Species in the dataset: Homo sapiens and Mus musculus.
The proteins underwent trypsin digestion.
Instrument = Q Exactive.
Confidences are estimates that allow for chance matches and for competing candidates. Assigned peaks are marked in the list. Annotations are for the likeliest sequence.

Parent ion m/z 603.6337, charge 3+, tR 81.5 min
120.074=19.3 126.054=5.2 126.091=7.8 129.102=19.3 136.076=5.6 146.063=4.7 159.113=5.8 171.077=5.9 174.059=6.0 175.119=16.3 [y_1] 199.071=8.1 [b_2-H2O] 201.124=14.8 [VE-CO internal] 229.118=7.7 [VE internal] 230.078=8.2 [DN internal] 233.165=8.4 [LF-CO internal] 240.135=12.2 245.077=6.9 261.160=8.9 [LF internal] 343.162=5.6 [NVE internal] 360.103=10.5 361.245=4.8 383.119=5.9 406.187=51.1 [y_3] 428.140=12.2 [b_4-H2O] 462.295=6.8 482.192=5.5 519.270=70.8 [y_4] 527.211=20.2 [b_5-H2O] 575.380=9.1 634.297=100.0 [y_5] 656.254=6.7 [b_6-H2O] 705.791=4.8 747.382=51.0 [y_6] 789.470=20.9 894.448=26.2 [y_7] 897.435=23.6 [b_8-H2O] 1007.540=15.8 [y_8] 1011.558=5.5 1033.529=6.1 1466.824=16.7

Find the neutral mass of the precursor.
Evaluating 3 × (m/z − 1.00728) gives 1807.879 Da.

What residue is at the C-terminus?
Arginine, R.

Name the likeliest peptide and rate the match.
ESDNVEKLFLDLAC(cam)R
Chance of being right: 0.99

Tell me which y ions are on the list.
y1, y3, y4, y5, y6, y7 and y8.